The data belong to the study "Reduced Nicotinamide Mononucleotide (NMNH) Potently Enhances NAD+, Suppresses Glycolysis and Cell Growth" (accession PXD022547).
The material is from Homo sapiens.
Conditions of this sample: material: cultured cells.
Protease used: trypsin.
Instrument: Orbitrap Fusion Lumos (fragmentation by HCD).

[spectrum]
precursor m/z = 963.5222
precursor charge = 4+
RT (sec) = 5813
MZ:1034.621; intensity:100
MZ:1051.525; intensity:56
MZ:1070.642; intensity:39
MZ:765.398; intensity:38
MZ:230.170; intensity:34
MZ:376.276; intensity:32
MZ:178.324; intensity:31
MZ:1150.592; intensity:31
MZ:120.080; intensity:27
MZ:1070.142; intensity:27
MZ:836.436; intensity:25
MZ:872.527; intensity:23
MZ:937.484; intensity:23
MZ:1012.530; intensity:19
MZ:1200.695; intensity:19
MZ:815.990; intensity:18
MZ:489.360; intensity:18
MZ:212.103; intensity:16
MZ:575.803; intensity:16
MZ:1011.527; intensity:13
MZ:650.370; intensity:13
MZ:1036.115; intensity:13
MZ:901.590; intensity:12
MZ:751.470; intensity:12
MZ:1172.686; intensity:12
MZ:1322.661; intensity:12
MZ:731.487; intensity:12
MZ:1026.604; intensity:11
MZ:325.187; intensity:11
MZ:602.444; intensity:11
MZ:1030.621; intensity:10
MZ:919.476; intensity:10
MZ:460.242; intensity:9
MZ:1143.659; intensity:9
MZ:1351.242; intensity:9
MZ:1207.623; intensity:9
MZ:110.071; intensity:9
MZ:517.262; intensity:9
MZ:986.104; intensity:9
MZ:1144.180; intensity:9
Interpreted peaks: imm(F) at 120.080, internal PN at 212.103, cleaved tag at 230.170, internal PNI at 325.187, y1 at 376.276, b6-H2O^2+ at 460.242, y2 at 489.360, b7-H2O^2+ at 517.262, b8^2+ at 575.803, y3 at 602.444, b3 at 650.370, y4 at 731.487, y9^2+ at 751.470, b4 at 765.398, y10^2+ at 815.990, b5 at 836.436, y11^2+ at 872.527, y6 at 901.590, b6-H2O at 919.476, b6 at 937.484, y13^2+ at 986.104, y7 at 1030.621, y14^2+ at 1034.621, b7 at 1051.525, y15^2+ at 1070.142, y15^2+ iso1 at 1070.642, b8 at 1150.592, y18^2+ at 1200.695, b9 at 1207.623, y21^2+ at 1351.242
First choice: [TMT6plex]-YGK[Lactyl]DATNVGDEGGFAPNILENK[TMT6plex]EGLELLK[TMT6plex] [0.75]